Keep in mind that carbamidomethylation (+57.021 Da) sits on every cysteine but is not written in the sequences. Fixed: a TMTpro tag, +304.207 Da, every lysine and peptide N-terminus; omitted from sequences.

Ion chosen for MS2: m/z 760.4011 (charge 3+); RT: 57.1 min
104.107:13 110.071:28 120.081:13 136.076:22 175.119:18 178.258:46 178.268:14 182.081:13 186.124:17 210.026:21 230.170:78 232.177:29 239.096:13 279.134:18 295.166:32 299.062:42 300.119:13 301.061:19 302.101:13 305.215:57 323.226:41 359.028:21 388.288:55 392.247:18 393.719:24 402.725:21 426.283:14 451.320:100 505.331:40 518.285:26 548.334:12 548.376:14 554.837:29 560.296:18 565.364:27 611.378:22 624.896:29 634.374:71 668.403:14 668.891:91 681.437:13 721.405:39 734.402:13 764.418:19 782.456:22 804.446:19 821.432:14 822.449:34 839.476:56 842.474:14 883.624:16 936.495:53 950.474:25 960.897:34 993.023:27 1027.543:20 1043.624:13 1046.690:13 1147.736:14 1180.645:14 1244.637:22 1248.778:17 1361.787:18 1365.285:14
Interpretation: SLESTNVTDKDGELY (confidence 99%)
PTMs: only the fixed ones
Chemical formula: C86[13C]14H161N19[15N]4O36
Share of listed intensity explained: 27%
Cleavages seen: 10 of 14
From protein: Cysteine and glycine-rich protein 3 (Csrp3, P50462)
Position in protein: 153-167
Taxon: Mus musculus
Cleavage: one end was not made by the enzyme
Residues the ladder does not order: T8-K10, D11-E13
Identified fragments: b3 634.37; intact tag 305.22; b6 936.50; b2 505.33; b4 721.41; b5 822.45; y2 295.17; b13++ 993.02; y8 1244.64; imm Y 136.08; b5-H2O 804.45; b1 392.25; b10++ 842.47; internal KDGE 734.40; y1 182.08

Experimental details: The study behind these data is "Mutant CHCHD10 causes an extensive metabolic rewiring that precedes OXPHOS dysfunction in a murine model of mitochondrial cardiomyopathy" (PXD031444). Organism(s): Mus musculus. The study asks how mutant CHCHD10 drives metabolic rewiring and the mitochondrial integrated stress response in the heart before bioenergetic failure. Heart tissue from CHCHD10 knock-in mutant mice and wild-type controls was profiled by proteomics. Sample conditions: material: heart. The enzyme used for digestion was trypsin. Spectra were recorded on Orbitrap Fusion Lumos using HCD fragmentation.